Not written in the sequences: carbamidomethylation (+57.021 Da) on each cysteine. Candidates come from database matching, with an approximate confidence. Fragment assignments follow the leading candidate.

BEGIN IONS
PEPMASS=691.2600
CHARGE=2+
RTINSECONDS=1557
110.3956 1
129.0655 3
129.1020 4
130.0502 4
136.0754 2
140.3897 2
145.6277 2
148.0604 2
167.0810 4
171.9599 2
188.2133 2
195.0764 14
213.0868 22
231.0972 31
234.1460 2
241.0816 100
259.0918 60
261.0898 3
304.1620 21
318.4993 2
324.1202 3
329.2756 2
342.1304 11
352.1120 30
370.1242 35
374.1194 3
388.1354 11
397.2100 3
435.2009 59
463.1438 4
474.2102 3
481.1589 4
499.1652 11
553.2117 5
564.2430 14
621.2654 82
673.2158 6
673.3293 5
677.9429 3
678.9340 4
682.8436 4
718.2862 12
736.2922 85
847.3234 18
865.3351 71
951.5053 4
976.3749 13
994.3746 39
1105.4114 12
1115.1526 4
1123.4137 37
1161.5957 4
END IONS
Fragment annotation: {"y1 +E": 148.0604, "y2 +R": 304.1620, "y3 +M": 435.2009, "y4 +E": 564.2430, "y5 +G": 621.2654, "y6 +D": 736.2922, "y7 +E": 865.3351, "y8 +E": 994.3746, "y9 +E": 1123.4137, "b2 +EE": 259.0918, "b3 +E": 388.1354, "y1-H2O": 130.0502, "y6-H2O": 718.2862, "y7-H2O": 847.3234, "y8-H2O": 976.3749, "y9-H2O": 1105.4114, "y9-H2O^2": 553.2117, "b2-H2O": 241.0816, "b3-H2O": 370.1242, "b4-H2O": 499.1652, "a2": 231.0972, "EM internal": 261.0898, "EED internal": 374.1194, "GEMR internal": 474.2102}
Likeliest peptide: EEEEEDGEMRE
Confidence: 90%
PTMs: none | Chemical formula: C52H80N14O28S | Calculated mass: 1380.4987 Da | Precursor mass error: +4.9 ppm | Explained intensity: 82% | Bond coverage: 9 of 10 | Species: Homo sapiens | Observed mass: 1380.505 Da

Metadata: Material from Homo sapiens was analysed. Note that fragmentation was by HCD.